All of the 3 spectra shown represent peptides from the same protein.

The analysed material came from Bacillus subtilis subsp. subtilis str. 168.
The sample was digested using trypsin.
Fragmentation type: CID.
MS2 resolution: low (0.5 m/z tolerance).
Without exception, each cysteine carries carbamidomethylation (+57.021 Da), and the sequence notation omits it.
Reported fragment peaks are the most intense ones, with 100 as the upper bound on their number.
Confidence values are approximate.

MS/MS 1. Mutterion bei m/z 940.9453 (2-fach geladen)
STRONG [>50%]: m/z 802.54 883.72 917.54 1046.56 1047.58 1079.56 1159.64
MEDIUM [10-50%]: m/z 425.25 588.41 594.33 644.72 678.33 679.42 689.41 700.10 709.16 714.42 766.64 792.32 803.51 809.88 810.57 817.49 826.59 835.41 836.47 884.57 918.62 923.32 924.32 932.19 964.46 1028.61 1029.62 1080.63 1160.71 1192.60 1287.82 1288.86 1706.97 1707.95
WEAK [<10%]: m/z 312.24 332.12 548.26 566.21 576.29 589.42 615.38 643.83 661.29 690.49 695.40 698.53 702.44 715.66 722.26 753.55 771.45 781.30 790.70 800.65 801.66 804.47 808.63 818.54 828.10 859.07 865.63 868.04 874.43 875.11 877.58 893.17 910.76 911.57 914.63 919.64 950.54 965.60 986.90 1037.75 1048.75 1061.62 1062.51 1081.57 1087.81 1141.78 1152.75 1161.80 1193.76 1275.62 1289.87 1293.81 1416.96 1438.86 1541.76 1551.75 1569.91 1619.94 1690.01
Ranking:
1. DFSDEKIEDLTYLHR (99%)
Explained peaks: 312.24: y2 | 425.25: y3 | 588.41: y4 | 689.41: y5 | 802.54: y6 | 917.54: y7 | 1046.56: y8 | 1159.64: y9 | 1287.82: y10 | 644.72: y10 2+ | 1416.96: y11 | 709.16: y11 2+ | 766.64: y12 2+ | 809.88: y13 2+ | 883.72: y14 2+ | 594.33: b5 | 722.26: b6 | 835.41: b7 | 964.46: b8 | 1079.56: b9 | 1192.60: b10 | 1569.91: b13 | 1706.97: b14 | 1028.61: y8-H2O | 1141.78: y9-H2O | 700.10: y11-H2O 2+ | 332.12: b3-H2O | 576.29: b5-H2O | 817.49: b7-H2O | 1275.62: b11-H2O | 1551.75: b13-H2O | 566.21: a5 | 1541.76: a13 | 932.19: prec-H2O 2+ | 589.42: y4 isotope | 690.49: y5 isotope | 803.51: y6 isotope | 836.47: b7 isotope | 918.62: y7 isotope | 965.60: b8 isotope | 1047.58: y8 isotope | 1080.63: b9 isotope | 1160.71: y9 isotope | 1193.76: b10 isotope | 1288.86: y10 isotope | 1707.95: b14 isotope

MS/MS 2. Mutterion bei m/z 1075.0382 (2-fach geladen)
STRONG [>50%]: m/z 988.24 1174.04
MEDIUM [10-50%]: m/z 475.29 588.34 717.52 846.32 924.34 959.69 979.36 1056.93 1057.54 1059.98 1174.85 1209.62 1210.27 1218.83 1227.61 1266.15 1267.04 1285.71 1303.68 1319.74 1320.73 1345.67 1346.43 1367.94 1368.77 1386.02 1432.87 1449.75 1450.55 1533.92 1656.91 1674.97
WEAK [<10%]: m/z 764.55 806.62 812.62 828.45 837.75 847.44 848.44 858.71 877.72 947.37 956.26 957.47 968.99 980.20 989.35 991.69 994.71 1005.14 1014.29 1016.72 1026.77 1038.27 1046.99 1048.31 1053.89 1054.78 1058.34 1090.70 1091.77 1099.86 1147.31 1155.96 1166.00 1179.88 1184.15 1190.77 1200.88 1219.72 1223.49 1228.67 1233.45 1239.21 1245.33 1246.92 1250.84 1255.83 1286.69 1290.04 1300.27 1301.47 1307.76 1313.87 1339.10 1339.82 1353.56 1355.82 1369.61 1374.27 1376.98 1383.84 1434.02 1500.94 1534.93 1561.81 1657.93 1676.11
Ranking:
1. SSPNTETLTQMIEEISQKL (99%)
Explained peaks: 475.29: y4 | 846.32: y7 | 959.69: y8 | 1090.70: y9 | 1218.83: y10 | 1319.74: y11 | 1533.92: y13 | 988.24: y17 2+ | 1190.77: b11 | 1303.68: b12 | 1561.81: b14 | 1674.97: b15 | 828.45: y7-H2O | 979.36: y17-H2O 2+ | 812.62: b8-H2O | 1285.71: b12-H2O | 1656.91: b15-H2O | 588.34: y5 or a6 | 717.52: y6 or b7 | 1432.87: y12 or b13 | 847.44: y7 isotope | 1091.77: y9 isotope | 1219.72: y10 isotope | 1320.73: y11 isotope | 1534.93: y13 isotope | 1657.93: b15-H2O isotope | 1676.11: b15 isotope

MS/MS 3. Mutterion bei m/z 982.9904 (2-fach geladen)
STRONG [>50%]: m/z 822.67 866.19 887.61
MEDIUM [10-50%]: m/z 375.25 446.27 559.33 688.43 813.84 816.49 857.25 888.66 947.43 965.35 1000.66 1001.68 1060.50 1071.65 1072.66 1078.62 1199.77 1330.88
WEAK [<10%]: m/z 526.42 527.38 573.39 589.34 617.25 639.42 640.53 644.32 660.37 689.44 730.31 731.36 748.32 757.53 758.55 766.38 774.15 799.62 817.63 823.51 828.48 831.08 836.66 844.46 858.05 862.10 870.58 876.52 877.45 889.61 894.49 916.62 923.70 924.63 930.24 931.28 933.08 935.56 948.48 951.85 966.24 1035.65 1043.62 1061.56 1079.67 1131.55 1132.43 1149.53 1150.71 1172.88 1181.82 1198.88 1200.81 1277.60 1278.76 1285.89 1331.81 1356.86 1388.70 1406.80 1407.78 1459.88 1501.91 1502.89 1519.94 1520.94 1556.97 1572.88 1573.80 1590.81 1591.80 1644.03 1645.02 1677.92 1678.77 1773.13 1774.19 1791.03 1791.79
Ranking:
1. SFSPSEMQAIAQELASLR (99%)
Explained peaks: 375.25: y3 | 446.27: y4 | 559.33: y5 | 688.43: y6 | 816.49: y7 | 887.61: y8 | 1000.66: y9 | 1071.65: y10 | 1199.77: y11 | 1330.88: y12 | 1459.88: y13 | 822.67: y15 2+ | 866.19: y16 2+ | 766.38: b7 | 894.49: b8 | 965.35: b9 | 1078.62: b10 | 1149.53: b11 | 1277.60: b12 | 1406.80: b13 | 1590.81: b15 | 1677.92: b16 | 1791.03: b17 | 870.58: y8-NH3 | 857.25: y16-H2O 2+ | 617.25: b6-H2O | 748.32: b7-H2O | 876.52: b8-H2O | 947.43: b9-H2O | 1060.50: b10-H2O | 1131.55: b11-H2O | 1388.70: b13-H2O | 689.44: y6 isotope | 817.63: y7 isotope | 888.66: y8 isotope | 966.24: b9 isotope | 1001.68: y9 isotope | 1072.66: y10 isotope | 1079.67: b10 isotope | 1150.71: b11 isotope | 1200.81: y11 isotope | 1278.76: b12 isotope | 1331.81: y12 isotope | 1407.78: b13 isotope | 1591.80: b15 isotope | 1678.77: b16 isotope

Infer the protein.
UPF0435 protein YfkK (yfkK, O35019).

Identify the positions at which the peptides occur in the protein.
SSPNTETLTQMIEEISQKL (2-20), DFSDEKIEDLTYLHR (32-46), SFSPSEMQAIAQELASLR (53-70).

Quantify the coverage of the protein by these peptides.
73% coverage, from 52 of 71 residues.